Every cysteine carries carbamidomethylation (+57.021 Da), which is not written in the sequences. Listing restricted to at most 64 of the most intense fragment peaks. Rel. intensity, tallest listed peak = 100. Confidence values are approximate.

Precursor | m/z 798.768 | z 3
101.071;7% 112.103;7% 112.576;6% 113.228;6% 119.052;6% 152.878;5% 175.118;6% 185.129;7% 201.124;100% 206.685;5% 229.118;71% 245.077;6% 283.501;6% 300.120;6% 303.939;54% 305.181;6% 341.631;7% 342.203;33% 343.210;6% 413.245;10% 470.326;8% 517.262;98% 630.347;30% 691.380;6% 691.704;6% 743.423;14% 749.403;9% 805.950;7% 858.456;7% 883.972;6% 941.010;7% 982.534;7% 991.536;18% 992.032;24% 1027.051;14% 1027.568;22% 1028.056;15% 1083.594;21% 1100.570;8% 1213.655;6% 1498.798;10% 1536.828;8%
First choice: DILATNGVIHFIDELLIPDSAK
Posterior probability: 0.99
Modifications: none
Formula: C109H176N26O34
Calculated monoisotopic mass: 2393.2842 Da
Protein match: Transforming growth factor-beta-induced protein ig-h3 (Tgfbi, P82198)
Position in protein: 356-377
Organism: Mus musculus
Stretches of unproven order: D1-I2, N6-V8, H10-F11, D13-L15, P18-D19, S20-K22
Identified fragments:
185.129	internal LA
201.124	a2
229.118	b2
245.077	internal DE
300.120	internal PDS
305.181	y3
342.203	b3
413.245	b4
517.262	y5
630.347	y6
743.423	y7
749.403	y13^2+
805.950	y14^2+
941.010	y17^2+
982.534	y18-18^2+
991.536	y18^2+
992.032	y18^2+ isotope
1027.051	y19^2+
1083.594	y20^2+
1100.570	y10
1213.655	y11

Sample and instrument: The sample analysed here came from Mus musculus. Conditions of this sample: genotype: wild type; health: healthy. The sample was digested using trypsin. MS2 spectra: HCD, acquired on Q Exactive HF-X.